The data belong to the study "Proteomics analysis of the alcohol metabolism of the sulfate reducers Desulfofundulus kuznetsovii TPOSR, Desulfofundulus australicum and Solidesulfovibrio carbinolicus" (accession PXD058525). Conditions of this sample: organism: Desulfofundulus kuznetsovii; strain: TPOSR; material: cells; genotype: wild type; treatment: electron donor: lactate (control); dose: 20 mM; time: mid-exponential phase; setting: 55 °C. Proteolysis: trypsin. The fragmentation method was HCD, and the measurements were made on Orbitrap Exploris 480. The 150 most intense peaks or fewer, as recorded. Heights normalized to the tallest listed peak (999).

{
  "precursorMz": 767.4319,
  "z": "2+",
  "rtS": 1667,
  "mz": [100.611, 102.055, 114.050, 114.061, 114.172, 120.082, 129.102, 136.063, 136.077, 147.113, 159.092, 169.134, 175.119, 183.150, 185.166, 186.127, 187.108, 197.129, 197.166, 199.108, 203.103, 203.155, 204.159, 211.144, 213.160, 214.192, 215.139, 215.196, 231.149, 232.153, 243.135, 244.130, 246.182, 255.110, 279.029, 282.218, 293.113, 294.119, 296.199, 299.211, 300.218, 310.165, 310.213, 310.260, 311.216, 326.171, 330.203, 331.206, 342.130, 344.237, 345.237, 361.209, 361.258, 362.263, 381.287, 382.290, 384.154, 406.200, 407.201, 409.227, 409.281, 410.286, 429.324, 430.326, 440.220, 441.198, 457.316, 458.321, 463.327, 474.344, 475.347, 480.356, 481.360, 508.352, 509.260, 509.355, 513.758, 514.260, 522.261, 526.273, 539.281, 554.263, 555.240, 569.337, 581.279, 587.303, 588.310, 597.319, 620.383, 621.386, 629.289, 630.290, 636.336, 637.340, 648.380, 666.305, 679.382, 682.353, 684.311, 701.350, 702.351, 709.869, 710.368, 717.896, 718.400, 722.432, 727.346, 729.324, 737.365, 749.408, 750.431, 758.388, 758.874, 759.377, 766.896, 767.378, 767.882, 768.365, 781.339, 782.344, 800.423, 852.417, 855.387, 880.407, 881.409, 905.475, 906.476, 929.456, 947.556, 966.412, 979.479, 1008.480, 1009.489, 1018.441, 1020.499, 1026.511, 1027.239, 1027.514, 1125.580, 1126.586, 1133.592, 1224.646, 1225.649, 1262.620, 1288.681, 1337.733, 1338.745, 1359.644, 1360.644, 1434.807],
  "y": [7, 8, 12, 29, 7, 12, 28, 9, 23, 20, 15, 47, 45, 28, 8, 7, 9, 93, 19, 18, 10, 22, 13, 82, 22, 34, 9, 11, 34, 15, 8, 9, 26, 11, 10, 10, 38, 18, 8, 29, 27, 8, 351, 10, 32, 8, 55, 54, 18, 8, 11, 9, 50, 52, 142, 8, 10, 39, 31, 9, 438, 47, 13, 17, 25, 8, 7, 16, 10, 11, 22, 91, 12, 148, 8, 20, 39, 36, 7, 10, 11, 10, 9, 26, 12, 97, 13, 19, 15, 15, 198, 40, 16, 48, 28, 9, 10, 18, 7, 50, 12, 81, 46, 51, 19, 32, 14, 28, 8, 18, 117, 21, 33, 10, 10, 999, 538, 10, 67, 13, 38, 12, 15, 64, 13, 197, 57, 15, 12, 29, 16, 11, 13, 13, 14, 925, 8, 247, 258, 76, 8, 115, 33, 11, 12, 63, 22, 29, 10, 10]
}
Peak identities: 147.113 [y1], 246.182 [y2], 361.209 [y3], 587.303 [y5], 701.350 [y6], 800.423 [y7], 929.456 [y8], 1026.511 [y9], 513.758 [y9^2+], 1125.580 [y10], 1224.646 [y11], 1337.733 [y12], 717.896 [y13^2+], 197.129 [b2], 310.213 [b3], 409.281 [b4], 508.352 [b5], 947.556 [b9], 1288.681 [b12], 129.102 [y1-18], 1009.489 [y9-17], 169.134 [a2], 282.218 [a3], 381.287 [a4], 480.356 [a5], 183.150 [internal PL-28], 185.166 [internal LV-28], 211.144 [internal PL], 213.160 [internal LV], 296.199 [internal VVP], 326.171 [internal VPE], 342.130 [internal PED], 441.198 [internal PEDV], 102.055 [imm E], 311.216 [b3 isotope], 382.290 [a4 isotope], 410.286 [b4 isotope], 481.360 [a5 isotope], 509.355 [b5 isotope], 514.260 [y9^2+ isotope], 588.310 [y5 isotope], 702.351 [y6 isotope], 718.400 [y13^2+ isotope], 1027.514 [y9 isotope], 1126.586 [y10 isotope], 1225.649 [y11 isotope], 1338.745 [y12 isotope]
Best hit: VPLVVPEVNPEDVK [almost certain, 99%]
Molecular formula: C70H116N16O22
Backbone bonds with an ion: 12 of 13
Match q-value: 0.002
Precursor neutral mass: 1532.849 Da
Residues whose order the peaks leave open: P10-E11